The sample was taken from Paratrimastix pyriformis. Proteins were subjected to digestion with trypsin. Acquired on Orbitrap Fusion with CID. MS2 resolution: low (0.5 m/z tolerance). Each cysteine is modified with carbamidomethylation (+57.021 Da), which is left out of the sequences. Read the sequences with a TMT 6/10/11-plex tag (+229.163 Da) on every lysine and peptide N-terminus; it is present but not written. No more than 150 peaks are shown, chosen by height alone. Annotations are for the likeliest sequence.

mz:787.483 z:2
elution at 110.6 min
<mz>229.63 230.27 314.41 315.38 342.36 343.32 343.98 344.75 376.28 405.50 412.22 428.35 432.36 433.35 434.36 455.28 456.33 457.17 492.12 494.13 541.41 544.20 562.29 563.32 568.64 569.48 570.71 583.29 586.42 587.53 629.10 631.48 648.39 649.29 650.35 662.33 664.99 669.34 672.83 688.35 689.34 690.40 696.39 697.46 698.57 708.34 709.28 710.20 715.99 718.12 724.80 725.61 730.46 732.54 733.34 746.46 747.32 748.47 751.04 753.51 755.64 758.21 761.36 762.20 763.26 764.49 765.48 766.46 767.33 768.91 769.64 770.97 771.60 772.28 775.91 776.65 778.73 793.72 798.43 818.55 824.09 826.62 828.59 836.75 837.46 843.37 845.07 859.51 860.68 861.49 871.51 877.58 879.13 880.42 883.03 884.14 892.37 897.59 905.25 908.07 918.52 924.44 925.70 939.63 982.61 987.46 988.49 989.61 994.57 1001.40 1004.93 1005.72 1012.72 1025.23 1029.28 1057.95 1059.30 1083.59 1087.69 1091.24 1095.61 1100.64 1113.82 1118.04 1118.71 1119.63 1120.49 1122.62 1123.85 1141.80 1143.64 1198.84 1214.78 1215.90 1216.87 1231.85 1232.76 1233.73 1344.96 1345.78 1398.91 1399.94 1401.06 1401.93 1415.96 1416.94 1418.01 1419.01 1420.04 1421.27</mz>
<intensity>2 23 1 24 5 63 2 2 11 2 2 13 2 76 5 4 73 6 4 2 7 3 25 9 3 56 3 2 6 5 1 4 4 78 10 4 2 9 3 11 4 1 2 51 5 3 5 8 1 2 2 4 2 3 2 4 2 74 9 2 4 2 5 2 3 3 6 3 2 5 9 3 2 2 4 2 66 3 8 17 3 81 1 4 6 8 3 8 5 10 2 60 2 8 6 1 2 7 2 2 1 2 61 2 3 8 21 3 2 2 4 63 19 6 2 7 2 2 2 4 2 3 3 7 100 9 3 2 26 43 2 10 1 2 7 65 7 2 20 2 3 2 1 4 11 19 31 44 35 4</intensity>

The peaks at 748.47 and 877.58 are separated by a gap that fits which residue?
The gap comes to 129.11. The residue that fits is glutamate (E), residue mass 129.04.

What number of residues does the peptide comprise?
The peptide is 10 residues long.

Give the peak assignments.
376.28 → y1
433.35 → y2
562.29 → y3
649.29 → y4
748.47 → y5
877.58 → y6
1005.72 → y7
1118.71 → y8
1231.85 → y9
343.32 → b1
456.33 → b2
569.48 → b3
697.46 → b4
826.62 → b5
925.70 → b6
1012.72 → b7
1141.80 → b8
1198.84 → b9
631.48 → y4-18
859.51 → y6-18
988.49 → y7-17
1100.64 → y8-18
1123.85 → b8-18
315.38 → a1
428.35 → a2
541.41 → a3
778.73 → precursor-18^2
434.36 → y2 13C
457.17 → b2 13C
563.32 → y3 13C
650.35 → y4 13C
698.57 → b4 13C
860.68 → y6-18 13C
989.61 → y7-17 13C
1119.63 → y8 13C
1232.76 → y9 13C

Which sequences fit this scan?
LILQEVSEGK
Reliability: 99%
Also possible: none in contention